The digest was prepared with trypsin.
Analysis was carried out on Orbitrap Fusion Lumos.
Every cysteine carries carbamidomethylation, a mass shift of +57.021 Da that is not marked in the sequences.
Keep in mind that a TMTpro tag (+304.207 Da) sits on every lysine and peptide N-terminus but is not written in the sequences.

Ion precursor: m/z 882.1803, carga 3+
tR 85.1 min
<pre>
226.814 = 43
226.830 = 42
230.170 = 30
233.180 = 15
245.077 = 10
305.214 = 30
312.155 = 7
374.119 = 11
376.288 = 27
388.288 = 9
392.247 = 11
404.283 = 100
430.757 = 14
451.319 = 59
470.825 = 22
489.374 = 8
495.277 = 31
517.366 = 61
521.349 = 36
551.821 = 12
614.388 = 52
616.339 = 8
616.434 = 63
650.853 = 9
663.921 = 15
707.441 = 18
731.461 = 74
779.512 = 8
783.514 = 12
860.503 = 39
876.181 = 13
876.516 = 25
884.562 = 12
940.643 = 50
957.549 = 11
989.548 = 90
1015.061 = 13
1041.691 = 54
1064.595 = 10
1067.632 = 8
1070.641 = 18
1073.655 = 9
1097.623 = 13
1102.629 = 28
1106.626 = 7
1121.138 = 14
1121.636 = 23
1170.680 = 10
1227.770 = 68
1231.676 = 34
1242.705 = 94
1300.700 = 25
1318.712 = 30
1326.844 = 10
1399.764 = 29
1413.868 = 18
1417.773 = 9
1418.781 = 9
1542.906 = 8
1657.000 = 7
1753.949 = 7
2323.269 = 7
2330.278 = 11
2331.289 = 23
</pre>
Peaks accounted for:
245.077,internal DE
305.214,intact tag
374.119,internal DEE
376.288,a1
404.283,b1
451.319,y1
470.825,y3 2+
489.374,a2
517.366,b2
521.349,y4 2+
614.388,y5 2+
616.434,b3
663.921,y6 2+
707.441,y7 2+
731.461,b4
860.503,b5
876.181,precursor-H2O 3+
876.516,precursor-NH3 3+
940.643,y3
957.549,y11 2+
989.548,b6
1015.061,y12 2+
1041.691,y4
1064.595,y13 2+
1097.623,b14 2+
1102.629,b7
1121.138,y14 2+
1121.636,y14 2+ 13C
1227.770,y5
1231.676,b8
1300.700,b9-H2O
1318.712,b9
1326.844,y6
1399.764,b10-H2O
1413.868,y7
1417.773,b10
1418.781,b10 13C
1542.906,y8
Candidates:
1) VIVDEELESVWTGKK (confidence 99%)
Modified residues: only the fixed ones
Chemical formula: C102[13C]21H201N21[15N]6O35
Calculated mass: 2643.5305 Da
Error: -4.3 ppm
Intensity explained: 72%
Bond coverage: 13 of 14
Residues the ladder does not order: G13-K14